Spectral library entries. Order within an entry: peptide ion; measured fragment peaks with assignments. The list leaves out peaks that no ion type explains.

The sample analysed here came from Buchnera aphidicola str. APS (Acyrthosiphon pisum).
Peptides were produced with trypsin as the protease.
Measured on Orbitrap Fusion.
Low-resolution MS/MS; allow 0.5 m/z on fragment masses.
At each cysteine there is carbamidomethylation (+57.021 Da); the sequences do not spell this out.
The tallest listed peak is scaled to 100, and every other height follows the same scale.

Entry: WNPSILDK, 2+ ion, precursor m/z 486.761
786.5(19) "y7"
673.4(20) "y6 iso1"
672.4(100) "y6"
575.4(19) "y5"
375.3(27) "y3"
301.1(15) "b2"
284.1(73) "b2-NH3"
262.1(14) "y2"
147.1(31) "y1"
130.1(40) "y1-NH3"
129.1(36) "y1-H2O"
Certainty: 99%

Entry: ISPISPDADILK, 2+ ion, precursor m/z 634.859
971.6(27) "y9"
859.5(19) "y8 iso1"
858.5(100) "y8"
771.5(55) "y7"
559.4(20) "y5"
534.8(47) "y10²⁺"
486.3(23) "y9²⁺"
298.2(39) "b3"
280.2(20) "b3-H2O"
260.2(21) "y2"
201.2(50) "b2"
183.2(85) "b2-H2O"
173.1(45) "a2"
147.2(48) "y1"
129.1(56) "y1-H2O"
Certainty: 99%

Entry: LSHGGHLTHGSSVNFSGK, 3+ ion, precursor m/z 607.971
882.5(41) "y9"
743.1(46) "y15²⁺"
693.1(34) "b14²⁺"
570.6(40) "y17³⁺"
552.4(31) "y5"
541.5(100) "y16³⁺"
510.5(42) "y10²⁺"
291.3(26) "y3"
204.2(28) "y2"
147.1(25) "y1"
129.1(39) "y1-H2O"
110.3(26) "H immonium"
Certainty: 99%

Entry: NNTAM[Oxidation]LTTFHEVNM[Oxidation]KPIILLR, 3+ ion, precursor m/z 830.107
1080.4(63) "y18²⁺"
1044.9(59) "y17²⁺ or b18²⁺"
914.8(57) "y15²⁺"
882.9(46) "b15²⁺"
864.3(34) "y14²⁺"
824.4(32) "prec-H2O³⁺"
740.3(37) "y12²⁺"
725.5(49) "y6 iso1"
724.5(100) "y6"
653.4(29) "b17-NH3³⁺ or b17-H2O³⁺"
607.2(35) "y10²⁺"
330.1(35) "b3"
313.2(30) "b3-NH3"
229.1(70) "b2"
175.1(41) "y1"
Certainty: 99%

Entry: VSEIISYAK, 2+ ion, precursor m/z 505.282
911.5(16) "y8 iso1"
910.6(45) "y8"
824.5(16) "y7 iso1"
823.5(39) "y7"
694.5(23) "y6"
581.4(28) "y5"
468.3(28) "y4"
381.3(21) "y3"
298.2(22) "b3-H2O"
187.1(28) "b2"
159.1(100) "a2"
147.2(18) "y1"
136.1(20) "Y immonium"
129.1(27) "y1-H2O"
Certainty: 99%